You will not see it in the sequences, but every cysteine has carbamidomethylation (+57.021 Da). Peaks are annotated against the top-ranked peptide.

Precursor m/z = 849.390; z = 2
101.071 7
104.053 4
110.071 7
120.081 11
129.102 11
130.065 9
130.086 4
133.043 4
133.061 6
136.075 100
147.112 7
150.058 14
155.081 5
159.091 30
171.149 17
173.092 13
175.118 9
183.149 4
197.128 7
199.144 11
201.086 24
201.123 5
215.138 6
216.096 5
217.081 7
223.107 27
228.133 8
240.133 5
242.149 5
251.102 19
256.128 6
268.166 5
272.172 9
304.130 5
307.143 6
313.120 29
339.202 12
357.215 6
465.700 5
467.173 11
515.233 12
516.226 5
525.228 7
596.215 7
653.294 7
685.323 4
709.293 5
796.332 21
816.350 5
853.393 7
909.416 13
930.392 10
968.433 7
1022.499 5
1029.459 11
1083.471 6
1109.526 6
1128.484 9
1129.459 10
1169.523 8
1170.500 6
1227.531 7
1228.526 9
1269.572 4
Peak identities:
129.10,y1-H2O+
130.09,y1-NH3+
133.04,immonium C(cam)
147.11,y1+
173.09,a2+
201.09,b2+
307.14,y2+
467.17,y3+
596.22,y4+
709.29,y5+
796.33,y6+
909.42,y7+
1022.50,y8+
1109.53,y9+
Top hit: AELDCSLLSLECCK, 90%
PTMs: only the fixed ones; Intensity explained: 21%; Bond coverage: 10 of 13; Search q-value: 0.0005; Order not fixed by the main ion series: A1-E2, L3-C5

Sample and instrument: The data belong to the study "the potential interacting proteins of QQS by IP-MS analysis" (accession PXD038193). Sample: Arabidopsis thaliana. Recorded for this sample: material: anthers; time: flower stage 12-15; genotype: QQS overexpression (35S:QQS-Flag); extract: anti-FLAG immunoprecipitation. The peptides come from proteins digested with trypsin. Mass spectrometer: LTQ. Fragmentation method: HCD.